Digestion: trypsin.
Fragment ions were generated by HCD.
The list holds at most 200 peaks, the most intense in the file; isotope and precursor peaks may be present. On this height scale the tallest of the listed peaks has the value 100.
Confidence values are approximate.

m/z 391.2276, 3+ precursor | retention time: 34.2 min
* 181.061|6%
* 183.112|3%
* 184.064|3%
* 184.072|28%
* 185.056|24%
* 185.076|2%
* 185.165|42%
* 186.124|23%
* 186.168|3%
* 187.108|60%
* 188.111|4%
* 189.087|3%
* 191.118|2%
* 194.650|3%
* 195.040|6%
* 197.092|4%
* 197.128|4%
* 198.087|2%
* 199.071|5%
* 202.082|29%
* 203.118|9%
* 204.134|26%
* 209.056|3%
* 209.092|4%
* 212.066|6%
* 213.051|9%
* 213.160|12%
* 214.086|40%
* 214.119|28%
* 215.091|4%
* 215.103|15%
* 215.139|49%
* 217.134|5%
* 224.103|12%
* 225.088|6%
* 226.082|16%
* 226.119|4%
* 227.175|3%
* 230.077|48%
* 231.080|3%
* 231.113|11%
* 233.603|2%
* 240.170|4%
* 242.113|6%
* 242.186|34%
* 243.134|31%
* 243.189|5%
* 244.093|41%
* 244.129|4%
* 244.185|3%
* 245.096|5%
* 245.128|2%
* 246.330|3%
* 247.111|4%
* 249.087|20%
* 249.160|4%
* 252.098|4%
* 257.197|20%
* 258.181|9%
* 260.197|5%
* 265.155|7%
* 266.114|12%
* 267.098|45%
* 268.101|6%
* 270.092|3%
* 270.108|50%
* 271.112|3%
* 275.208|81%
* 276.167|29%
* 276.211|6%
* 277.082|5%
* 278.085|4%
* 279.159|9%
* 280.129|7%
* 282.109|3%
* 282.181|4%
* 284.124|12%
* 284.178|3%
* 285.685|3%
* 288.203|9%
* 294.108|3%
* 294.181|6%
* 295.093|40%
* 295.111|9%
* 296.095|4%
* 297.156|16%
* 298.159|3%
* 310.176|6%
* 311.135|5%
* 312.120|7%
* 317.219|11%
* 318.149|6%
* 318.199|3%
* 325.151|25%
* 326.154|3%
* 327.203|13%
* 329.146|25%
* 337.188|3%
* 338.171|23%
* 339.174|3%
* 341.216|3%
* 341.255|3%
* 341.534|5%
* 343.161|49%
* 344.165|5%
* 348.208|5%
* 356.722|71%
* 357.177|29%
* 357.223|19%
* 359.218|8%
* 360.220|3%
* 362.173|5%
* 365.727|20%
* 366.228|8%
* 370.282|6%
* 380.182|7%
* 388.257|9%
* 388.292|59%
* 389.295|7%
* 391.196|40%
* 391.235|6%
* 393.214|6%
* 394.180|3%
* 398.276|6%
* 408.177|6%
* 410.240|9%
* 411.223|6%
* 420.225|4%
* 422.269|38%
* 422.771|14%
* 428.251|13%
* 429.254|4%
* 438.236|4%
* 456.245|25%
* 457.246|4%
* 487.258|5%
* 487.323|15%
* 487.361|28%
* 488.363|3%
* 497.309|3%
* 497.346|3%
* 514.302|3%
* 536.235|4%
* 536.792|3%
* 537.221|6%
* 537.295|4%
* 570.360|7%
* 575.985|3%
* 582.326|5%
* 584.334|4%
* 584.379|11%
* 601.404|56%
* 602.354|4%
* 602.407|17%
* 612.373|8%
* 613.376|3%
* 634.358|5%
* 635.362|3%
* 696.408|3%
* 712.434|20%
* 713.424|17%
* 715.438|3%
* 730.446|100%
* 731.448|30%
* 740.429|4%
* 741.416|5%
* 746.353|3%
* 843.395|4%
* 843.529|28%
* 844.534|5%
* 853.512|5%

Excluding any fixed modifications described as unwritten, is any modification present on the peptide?
No, none to report.

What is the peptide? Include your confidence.
- NDVIENVIKK (firm, 99%)

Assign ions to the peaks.
y3++ at 194.650 | a2+ at 202.082 | b2-H2O+ at 212.066 | b2-NH3+ at 213.051 | b2+ at 230.077 | b2+ 13C at 231.080 | y4++ at 244.185 | y2-H2O+ at 257.197 | y2-NH3+ at 258.181 | y2+ at 275.208 | y2+ 13C at 276.211 | b3-H2O+ at 311.135 | b3-NH3+ at 312.120 | internal-ENV-H2O at 325.151 | internal-ENV-H2O 13C at 326.154 | internal-NVI at 327.203 | b3+ at 329.146 | internal-VIK at 341.255 | internal-ENV at 343.161 | internal-ENV 13C at 344.165 | y6-H2O++ at 356.722 | internal-IEN at 357.177 | y6-H2O++ 13C at 357.223 | y6++ at 365.727 | y6++ 13C at 366.228 | y3-H2O+ at 370.282 | y3+ at 388.292 | y3+ 13C at 389.295 | y7++ at 422.269 | y7++ 13C at 422.771 | internal-VIEN at 456.245 | internal-VIEN 13C at 457.246 | y4+ at 487.361 | y4+ 13C at 488.363 | y5-NH3+ at 584.379 | y5+ at 601.404 | y5+ 13C at 602.407 | y6-H2O+ at 712.434 | y6-NH3+ at 713.424 | y6+ at 730.446 | y6+ 13C at 731.448 | y7+ at 843.529 | y7+ 13C at 844.534

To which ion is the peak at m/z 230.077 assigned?
Peak at m/z 230.077, assigned b2+: the first 2 residues (ND), charge 1+.